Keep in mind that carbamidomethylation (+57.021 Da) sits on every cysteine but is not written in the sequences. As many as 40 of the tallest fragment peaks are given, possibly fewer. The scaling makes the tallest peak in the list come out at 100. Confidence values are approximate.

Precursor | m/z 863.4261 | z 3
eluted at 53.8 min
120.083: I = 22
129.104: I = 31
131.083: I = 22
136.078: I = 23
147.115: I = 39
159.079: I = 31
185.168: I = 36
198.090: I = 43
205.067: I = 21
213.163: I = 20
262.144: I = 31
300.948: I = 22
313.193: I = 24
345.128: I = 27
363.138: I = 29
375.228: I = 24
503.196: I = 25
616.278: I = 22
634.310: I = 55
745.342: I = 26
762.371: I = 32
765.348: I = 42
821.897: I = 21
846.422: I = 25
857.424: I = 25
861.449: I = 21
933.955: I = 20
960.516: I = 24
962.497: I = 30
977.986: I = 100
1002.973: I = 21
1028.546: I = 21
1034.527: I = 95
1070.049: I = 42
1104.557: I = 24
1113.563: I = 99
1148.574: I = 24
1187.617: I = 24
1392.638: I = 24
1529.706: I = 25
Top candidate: GTGM[+15.9949]SALAQILHDEGETVQGSDIDK
Confidence: 99%
Could also be: none found
Theoretical neutral mass: 2587.2072 Da; Precursor mass error: +19.0 ppm; Bond coverage: 16 of 24; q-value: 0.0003; Protein match: UDP-N-acetylmuramate--L-alanine ligase (murC, A0A1D2KZZ0); Residues: 11-35; Organism: Brochothrix thermosphacta; Observed mass: 2587.256 Da; Order taken from the database: G1-T2, G3-M4, A8-I10, D13-E14, G15-E16, G20-D22
Fragment annotation:
| m/z | ion |
|---|---|
| 977.986 | y18^2 |
| 1113.563 | y21^2 |
| 1034.527 | y19^2 |
| 634.310 | y6 |
| 198.090 | b3-18 |
| 1070.049 | y20^2 |
| 765.348 | y14^2 |
| 147.115 | y1 |
| 762.371 | y7 |
| 262.144 | y2 |
| 159.079 | b2 |
| 129.104 | y1-18 |
| 962.497 | y9 |
| 363.138 | b4 |
| 345.128 | b4-18 |
| 745.342 | y7-17 |
| 1529.706 | y14 |
| 857.424 | precursor-18^3 |
| 503.196 | b6-18 |
| 375.228 | y3 |
| 1148.574 | y11 |
| 313.193 | LAQ internal |
| 1392.638 | y13 |
| 1104.557 | y21-18^2 |
| 616.278 | b7-18 |
| 131.083 | a2 |
| 821.897 | y15^2 |
| 861.449 | y8 |
| 205.067 | GM[+15.9949] internal |
| 933.955 | y17-17^2 |

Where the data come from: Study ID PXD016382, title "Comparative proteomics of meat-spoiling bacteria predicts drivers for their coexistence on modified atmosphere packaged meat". The protease here was trypsin. Fragmentation by HCD; spectra measured on Q Exactive HF-X.